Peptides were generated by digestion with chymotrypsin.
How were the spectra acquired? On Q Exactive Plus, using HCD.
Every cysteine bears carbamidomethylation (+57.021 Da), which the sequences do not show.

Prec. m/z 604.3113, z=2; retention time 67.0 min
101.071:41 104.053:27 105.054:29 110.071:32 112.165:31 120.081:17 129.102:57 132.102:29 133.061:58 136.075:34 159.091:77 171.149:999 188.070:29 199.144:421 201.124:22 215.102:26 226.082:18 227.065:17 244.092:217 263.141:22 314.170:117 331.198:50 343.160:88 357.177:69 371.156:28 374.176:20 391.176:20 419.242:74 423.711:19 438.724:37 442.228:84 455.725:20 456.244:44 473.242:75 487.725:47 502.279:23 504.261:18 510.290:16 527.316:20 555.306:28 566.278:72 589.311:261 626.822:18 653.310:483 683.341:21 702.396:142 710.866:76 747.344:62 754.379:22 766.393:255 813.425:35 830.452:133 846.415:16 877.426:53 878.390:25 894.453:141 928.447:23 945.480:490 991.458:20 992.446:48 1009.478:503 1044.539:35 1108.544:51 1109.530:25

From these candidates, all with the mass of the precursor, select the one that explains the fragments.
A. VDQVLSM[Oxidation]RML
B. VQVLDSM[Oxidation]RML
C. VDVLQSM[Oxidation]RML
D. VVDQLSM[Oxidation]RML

Which one? D, VVDQLSM[Oxidation]RML. Matches among the b and y ions: 13 for A, 9 for B, 12 for C and 15 for D.

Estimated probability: 99%
Annotation: Q immonium (101.071); M immonium (104.053); y1 (132.102); a2 (171.149); b2 (199.144); int(LS) (201.124); int(VD) (215.102); int(DQ) (244.092); y2 (263.141); b3 (314.170); int(VDQ) (343.160); int(DQL) (357.177); int(SM[Oxidation]R) (391.176); y3 (419.242); y7-H2O++ (438.724); b4 (442.228); int(VDQL) (456.244); b8++ (473.242); y4-CH4SO (502.279); int(LSM[Oxidation]R) (504.261); a5 (527.316); b5 (555.306); y4 (566.278); y5-CH4SO (589.311); y5 (653.310); y6-CH4SO (702.396); y6 (766.393); y7-CH4SO (830.452); y7-NH3 (877.426); y7 (894.453); b8-NH3 (928.447); b8 (945.480); y8-H2O (991.458); y8-NH3 (992.446); y8 (1009.478); y9 (1108.544)